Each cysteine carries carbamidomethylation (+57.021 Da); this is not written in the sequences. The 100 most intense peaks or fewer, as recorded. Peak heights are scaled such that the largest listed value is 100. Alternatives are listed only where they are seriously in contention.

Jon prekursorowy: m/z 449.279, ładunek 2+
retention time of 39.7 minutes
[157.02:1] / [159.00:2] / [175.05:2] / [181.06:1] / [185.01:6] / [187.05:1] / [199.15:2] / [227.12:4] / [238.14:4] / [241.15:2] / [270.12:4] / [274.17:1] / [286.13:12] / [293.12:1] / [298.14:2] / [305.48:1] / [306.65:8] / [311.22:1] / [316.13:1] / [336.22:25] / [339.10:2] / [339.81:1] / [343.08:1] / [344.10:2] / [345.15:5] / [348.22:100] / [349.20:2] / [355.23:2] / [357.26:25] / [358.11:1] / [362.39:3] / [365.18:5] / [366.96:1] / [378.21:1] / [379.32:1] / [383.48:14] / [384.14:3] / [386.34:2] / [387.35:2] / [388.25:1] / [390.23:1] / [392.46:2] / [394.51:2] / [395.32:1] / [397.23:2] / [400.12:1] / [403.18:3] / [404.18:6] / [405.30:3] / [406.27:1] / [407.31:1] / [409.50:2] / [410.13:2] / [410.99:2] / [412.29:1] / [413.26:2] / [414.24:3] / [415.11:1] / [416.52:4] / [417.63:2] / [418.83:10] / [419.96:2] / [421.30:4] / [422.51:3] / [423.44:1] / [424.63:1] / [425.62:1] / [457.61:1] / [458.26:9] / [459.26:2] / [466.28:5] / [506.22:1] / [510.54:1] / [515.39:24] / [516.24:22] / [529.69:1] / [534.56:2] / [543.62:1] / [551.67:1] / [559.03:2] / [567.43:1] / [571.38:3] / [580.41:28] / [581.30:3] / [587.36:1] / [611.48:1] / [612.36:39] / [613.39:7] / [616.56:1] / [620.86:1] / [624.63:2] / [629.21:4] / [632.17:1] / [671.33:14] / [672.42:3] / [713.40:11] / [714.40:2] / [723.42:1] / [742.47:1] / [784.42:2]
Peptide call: IATPGIAVR
Confidence in the match: confident
Modified residues: none
Molecular formula: C40H72N12O11
Monoisotopic mass: 896.5444 Da
Backbone bonds with an ion: 6 of 8
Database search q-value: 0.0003
Neutral mass: 896.543 Da
What each peak is: 175.05 is y1, 185.01 is b2, 286.13 is b3, 306.65 is y6 2+, 345.15 is y3, 348.22 is y7-H2O 2+, 357.26 is y7 2+, 365.18 is b4-H2O, 458.26 is y4, 459.26 is y4 iso1, 515.39 is y5, 612.36 is y6, 613.39 is y6 iso1, 713.40 is y7, 714.40 is y7 iso1

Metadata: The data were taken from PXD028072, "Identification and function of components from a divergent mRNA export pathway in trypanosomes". This sample is of Trypanosoma cruzi Dm28c origin. The sample: strain: Dm28c; treatment: pull-down bait TcSub2. Digestion of the proteins employed trypsin. Recorded on LTQ Orbitrap XL ETD. The fragment scans are low resolution (about ±0.5 m/z).